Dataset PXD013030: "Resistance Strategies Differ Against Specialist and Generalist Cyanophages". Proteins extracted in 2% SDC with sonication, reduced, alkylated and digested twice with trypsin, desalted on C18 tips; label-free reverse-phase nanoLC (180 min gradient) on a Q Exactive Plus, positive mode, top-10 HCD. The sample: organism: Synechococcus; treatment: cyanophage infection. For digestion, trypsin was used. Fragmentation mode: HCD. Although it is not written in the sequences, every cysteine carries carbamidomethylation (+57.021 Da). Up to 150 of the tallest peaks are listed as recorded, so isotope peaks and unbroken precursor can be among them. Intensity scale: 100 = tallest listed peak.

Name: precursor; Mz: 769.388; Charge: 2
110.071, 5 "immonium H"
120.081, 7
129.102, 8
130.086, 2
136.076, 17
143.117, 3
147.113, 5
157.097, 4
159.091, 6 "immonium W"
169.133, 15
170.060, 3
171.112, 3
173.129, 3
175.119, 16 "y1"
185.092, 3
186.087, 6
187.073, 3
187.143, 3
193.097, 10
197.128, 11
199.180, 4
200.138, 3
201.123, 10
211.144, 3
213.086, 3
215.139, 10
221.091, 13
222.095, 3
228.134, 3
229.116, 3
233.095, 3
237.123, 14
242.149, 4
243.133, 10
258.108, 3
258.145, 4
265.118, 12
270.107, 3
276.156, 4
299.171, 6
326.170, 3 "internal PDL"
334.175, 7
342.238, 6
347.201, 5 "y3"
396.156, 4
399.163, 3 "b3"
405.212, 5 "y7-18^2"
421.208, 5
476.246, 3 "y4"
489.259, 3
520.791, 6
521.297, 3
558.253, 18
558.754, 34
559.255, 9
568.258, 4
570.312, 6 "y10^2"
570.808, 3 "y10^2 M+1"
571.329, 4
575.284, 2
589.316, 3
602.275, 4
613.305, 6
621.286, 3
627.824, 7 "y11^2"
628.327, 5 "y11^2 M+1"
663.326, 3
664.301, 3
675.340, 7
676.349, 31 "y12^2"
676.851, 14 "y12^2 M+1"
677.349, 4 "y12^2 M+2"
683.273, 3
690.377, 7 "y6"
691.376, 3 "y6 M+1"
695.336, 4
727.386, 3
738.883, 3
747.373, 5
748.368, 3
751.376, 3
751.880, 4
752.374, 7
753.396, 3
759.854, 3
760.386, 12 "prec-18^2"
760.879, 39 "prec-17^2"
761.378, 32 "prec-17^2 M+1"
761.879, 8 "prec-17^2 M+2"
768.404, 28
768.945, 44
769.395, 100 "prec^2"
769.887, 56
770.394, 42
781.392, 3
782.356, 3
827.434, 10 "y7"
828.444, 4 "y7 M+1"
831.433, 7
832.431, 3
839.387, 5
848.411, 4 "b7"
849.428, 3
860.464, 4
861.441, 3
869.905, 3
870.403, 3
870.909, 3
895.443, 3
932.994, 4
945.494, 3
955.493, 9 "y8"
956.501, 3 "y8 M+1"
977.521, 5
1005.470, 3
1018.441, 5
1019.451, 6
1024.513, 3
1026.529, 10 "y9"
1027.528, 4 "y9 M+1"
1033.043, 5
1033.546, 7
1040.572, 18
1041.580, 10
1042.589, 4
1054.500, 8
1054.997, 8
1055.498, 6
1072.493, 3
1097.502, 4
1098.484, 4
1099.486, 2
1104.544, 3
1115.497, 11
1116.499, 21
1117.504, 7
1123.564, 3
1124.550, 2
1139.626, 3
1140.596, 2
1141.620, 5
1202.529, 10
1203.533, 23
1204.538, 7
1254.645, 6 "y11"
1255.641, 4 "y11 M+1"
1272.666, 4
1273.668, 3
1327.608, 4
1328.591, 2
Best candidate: WPDLAQHTLEATR
Confidence: 99%
PTMs: none; Chemical formula: C68H104N20O21; Monoisotopic mass: 1536.7685 Da; Bonds covered: 10 of 12; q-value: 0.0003; Order not shown by the fragments: T8-L9, A11-T12